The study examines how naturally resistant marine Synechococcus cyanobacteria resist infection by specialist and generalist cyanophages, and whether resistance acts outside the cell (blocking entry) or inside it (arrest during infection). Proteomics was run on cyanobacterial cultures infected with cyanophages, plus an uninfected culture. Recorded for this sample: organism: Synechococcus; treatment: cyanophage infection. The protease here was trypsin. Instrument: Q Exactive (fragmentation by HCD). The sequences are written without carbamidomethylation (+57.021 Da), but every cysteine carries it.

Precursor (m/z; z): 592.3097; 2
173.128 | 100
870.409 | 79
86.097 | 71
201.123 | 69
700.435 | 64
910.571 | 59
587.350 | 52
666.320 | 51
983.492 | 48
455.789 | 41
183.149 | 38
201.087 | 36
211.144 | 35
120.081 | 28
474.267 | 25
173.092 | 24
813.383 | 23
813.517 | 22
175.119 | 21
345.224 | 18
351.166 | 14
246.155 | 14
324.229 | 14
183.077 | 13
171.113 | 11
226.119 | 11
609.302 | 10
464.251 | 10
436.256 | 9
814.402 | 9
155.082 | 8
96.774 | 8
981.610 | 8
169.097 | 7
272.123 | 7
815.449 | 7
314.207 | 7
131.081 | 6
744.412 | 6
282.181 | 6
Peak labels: 175.119 y(1) +R | 246.155 y(2) +A | 609.302 y(5) +SFE | 666.320 y(6) +G | 813.383 y(7) +F | 870.409 y(8) +G | 983.492 y(9) +L | 201.123 b(2) +TV | 314.207 b(3) +L | 173.128 a(2) | 171.113 LG internal | 173.092 EA-CO internal | 183.077 EA-H2O internal | 201.087 EA internal | 86.097 immonium L/I | 120.081 immonium F
Leading candidate: TVLGFGSFEAR - 0.55 / TLVGFGSFEAR - 0.20
The order of two neighbouring residues is in doubt.
Neutral mass: 1182.605 Da